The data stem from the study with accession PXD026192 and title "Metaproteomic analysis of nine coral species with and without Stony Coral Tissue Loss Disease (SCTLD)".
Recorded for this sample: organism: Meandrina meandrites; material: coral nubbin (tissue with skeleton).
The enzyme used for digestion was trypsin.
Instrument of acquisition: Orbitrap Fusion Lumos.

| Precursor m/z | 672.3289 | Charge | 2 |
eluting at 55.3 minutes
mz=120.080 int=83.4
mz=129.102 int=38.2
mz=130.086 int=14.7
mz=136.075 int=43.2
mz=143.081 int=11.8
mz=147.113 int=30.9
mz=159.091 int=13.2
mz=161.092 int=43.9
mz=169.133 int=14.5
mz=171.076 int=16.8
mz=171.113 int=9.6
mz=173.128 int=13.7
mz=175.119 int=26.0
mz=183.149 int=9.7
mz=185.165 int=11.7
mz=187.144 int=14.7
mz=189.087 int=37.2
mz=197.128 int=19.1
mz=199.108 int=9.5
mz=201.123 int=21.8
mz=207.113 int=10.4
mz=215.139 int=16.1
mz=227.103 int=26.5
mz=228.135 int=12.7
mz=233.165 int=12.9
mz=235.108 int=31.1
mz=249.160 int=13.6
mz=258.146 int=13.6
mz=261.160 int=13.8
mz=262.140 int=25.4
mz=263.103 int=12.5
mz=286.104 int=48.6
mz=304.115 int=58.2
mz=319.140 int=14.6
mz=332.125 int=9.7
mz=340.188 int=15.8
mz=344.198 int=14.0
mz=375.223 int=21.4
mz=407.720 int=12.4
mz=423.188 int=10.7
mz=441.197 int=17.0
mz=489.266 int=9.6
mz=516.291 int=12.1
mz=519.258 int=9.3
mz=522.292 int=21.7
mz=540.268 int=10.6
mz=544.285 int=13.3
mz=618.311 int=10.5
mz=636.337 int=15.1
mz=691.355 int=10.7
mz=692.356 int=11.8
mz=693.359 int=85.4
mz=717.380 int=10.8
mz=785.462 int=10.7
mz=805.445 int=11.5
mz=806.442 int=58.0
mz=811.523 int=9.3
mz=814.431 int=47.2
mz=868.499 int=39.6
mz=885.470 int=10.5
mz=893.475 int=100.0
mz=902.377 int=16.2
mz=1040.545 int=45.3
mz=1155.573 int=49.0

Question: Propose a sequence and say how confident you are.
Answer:
#1 TSN(deam)FSLGNFLDK - high

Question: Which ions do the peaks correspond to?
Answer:
120.08 imm(F)
129.10 y1-H2O
130.09 y1-NH3
147.11 y1
161.09 a2
171.08 b2-H2O
171.11 internal LG
173.13 internal SL-CO
189.09 b2
201.12 internal SL
207.11 internal FS-CO
233.17 internal FL-CO
235.11 internal FS
258.15 internal SLG
261.16 internal FL
262.14 y2
263.10 internal N(deam)F
286.10 b3-H2O
304.12 b3
319.14 internal GNF
375.22 y3
522.29 y4
636.34 y5
693.36 y6
806.44 y7
893.48 y8
1040.55 y9
1155.57 y10

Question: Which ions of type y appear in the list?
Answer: y1, y2, y3, y4, y5, y6, y7, y8, y9 and y10.

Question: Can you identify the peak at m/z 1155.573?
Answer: The peak at m/z 1155.573 is assigned to y10, which represents the last 10 residues (NFSLGNFLDK), charge 1+.